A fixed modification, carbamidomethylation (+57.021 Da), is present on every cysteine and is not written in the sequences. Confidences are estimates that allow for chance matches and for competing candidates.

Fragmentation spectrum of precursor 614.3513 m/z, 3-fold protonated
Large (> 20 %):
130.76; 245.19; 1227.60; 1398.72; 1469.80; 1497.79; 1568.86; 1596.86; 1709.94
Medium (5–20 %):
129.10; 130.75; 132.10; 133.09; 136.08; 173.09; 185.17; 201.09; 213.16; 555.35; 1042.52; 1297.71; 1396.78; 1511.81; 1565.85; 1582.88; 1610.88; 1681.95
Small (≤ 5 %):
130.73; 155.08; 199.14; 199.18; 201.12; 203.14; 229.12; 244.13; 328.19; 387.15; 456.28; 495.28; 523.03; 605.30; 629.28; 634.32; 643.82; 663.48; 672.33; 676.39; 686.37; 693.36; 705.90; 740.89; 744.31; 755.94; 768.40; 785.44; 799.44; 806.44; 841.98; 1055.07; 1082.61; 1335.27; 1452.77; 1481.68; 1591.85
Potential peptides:
  AEADKNDKAVKDLVVLL | secure
Modified residues: none
Mass error: +0.8 ppm
Residues the ladder does not order: A1-E2, A3-D4, K5-N6, K8-V10, K11-L13
Annotation: 132.10 = y1 | 173.09 = a2 | 185.17 = internal LV-CO | 199.14 = internal VV | 201.09 = b2 | 201.12 = internal DL-CO | 213.16 = internal LV | 229.12 = internal DL | 244.13 = a3 | 245.19 = y2 | 328.19 = internal DLV | 387.15 = b4 | 456.28 = internal VKDL | 629.28 = b6 | 634.32 = b12-H2O++ | 740.89 = b14-NH3++ | 744.31 = b7 | 1042.52 = b10 | 1398.72 = b13 | 1469.80 = a14 | 1497.79 = b14 | 1568.86 = a15 | 1596.86 = b15 | 1681.95 = a16 | 1709.94 = b16

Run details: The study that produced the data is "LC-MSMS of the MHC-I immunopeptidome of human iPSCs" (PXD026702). The sample comes from Homo sapiens. The sample: strain: Fibro-iPSC; material: cells; treatment: untreated; extract: MHC class I immunoprecipitation (W6/32). Enzyme field: none; sample not digested. Spectra were acquired on Q Exactive HF.